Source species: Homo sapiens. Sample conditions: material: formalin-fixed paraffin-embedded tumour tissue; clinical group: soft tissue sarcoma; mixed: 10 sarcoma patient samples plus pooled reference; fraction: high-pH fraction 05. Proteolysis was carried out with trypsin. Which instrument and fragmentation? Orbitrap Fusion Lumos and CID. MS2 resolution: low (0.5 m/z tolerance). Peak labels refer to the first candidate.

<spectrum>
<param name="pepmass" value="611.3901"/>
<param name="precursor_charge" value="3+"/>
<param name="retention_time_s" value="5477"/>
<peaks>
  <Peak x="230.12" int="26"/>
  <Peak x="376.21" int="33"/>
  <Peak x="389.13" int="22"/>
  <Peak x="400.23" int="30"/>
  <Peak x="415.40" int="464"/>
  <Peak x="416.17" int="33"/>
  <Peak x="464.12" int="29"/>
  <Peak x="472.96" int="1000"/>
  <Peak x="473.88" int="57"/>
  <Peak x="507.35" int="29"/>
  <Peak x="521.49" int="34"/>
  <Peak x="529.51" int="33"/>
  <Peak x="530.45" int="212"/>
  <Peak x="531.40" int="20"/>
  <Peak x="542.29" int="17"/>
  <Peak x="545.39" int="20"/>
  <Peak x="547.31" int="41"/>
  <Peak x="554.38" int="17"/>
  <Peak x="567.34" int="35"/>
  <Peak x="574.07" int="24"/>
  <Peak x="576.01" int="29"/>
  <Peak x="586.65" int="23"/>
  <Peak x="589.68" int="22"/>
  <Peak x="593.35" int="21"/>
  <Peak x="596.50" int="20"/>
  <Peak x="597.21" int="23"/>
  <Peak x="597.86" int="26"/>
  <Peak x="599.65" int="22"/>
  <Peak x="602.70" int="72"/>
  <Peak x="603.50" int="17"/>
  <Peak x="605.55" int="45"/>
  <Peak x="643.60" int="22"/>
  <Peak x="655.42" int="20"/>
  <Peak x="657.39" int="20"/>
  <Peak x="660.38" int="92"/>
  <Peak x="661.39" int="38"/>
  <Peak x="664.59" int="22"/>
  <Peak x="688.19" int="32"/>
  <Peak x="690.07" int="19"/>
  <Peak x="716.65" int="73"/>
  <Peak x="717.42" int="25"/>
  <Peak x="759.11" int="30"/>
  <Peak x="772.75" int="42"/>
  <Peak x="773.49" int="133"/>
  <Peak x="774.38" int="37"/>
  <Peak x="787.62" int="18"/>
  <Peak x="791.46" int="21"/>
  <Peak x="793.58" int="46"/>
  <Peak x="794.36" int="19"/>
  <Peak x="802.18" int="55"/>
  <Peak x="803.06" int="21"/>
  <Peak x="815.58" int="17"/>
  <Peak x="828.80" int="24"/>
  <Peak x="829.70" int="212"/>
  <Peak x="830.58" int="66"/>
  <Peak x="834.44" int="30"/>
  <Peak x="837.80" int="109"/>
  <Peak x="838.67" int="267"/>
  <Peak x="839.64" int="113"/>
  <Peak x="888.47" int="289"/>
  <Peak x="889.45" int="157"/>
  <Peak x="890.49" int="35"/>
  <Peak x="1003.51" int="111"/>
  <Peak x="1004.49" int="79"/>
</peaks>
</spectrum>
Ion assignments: no assignments
Candidate: no confident match
Measured neutral mass: 1831.148 Da